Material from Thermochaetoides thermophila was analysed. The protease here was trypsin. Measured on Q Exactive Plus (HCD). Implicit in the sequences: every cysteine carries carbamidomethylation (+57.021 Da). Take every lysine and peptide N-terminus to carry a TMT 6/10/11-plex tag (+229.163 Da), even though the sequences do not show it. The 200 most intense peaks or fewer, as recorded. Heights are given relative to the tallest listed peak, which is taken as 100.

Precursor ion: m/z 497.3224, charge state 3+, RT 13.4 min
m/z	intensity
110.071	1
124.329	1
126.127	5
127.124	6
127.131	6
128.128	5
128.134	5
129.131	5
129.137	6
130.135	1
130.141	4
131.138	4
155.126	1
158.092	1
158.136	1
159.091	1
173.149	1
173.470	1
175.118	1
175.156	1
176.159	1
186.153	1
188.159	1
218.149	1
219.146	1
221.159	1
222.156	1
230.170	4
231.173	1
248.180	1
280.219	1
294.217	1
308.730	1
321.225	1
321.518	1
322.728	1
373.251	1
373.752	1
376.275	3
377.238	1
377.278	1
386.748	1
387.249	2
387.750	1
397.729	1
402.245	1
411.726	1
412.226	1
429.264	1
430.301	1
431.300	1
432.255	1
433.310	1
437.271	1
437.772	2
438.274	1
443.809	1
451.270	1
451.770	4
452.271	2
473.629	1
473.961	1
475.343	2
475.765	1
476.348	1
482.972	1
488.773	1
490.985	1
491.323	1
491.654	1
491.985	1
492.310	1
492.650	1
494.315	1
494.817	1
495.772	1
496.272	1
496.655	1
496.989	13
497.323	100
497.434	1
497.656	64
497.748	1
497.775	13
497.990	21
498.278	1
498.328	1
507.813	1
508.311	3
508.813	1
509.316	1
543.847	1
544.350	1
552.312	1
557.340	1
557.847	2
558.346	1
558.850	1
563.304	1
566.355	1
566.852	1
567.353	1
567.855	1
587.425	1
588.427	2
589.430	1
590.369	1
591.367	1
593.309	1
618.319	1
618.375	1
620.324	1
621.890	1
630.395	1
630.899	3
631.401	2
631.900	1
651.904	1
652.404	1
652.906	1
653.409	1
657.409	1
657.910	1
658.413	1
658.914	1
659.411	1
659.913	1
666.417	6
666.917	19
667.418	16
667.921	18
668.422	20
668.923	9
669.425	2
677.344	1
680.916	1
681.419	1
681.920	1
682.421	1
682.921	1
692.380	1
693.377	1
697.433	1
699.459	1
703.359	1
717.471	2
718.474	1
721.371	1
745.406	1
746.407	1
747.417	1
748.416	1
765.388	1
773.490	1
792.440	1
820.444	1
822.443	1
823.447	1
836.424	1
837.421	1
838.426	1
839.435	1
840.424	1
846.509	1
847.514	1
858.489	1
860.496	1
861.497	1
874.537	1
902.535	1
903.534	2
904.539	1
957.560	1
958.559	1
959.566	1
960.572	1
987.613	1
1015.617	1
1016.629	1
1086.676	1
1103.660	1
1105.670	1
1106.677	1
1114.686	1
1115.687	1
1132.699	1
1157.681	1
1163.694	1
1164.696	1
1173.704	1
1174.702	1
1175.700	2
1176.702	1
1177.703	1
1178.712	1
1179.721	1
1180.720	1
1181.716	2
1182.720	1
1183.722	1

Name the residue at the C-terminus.
K = lysine.

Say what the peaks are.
{"376.275": "y1", "475.343": "y2", "588.427": "y3", "717.471": "y4", "846.509": "y5", "903.534": "y6", "587.425": "b1", "294.217": "b1++", "322.728": "b2++", "773.490": "b3", "387.249": "b3++", "902.535": "b4", "451.770": "b4++", "1015.617": "b5", "508.311": "b5++", "1114.686": "b6", "557.847": "b6++", "699.459": "y4-H2O", "874.537": "a4", "491.323": "parent-H2O+++", "497.323": "parent+++", "230.170": "intact tag", "126.127": "reporter", "127.124": "reporter", "127.131": "reporter", "128.128": "reporter", "128.134": "reporter", "129.131": "reporter", "129.137": "reporter", "130.135": "reporter", "130.141": "reporter", "131.138": "reporter", "231.173": "intact tag isotope", "377.278": "y1 isotope", "387.750": "b3++ isotope", "452.271": "b4++ isotope", "476.348": "y2 isotope", "491.654": "parent-H2O+++ isotope", "491.985": "parent-H2O+++ 2nd isotope", "497.656": "parent+++ isotope", "497.990": "parent+++ 2nd isotope", "498.328": "parent+++ 3rd isotope", "508.813": "b5++ isotope", "509.316": "b5++ 2nd isotope", "558.346": "b6++ isotope", "558.850": "b6++ 2nd isotope", "589.430": "y3 isotope", "718.474": "y4 isotope", "847.514": "y5 isotope", "904.539": "y6 isotope", "1016.629": "b5 isotope", "1115.687": "b6 isotope"}

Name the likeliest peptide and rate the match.
KGEELVK [almost certain, 99%]

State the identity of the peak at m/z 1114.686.
m/z 1114.686 is due to b6, that is, the first 6 residues (KGEELV), charge 1+.

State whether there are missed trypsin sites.
1, C-terminal to K1.

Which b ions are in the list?
b1, b2, b3, b4, b5 and b6.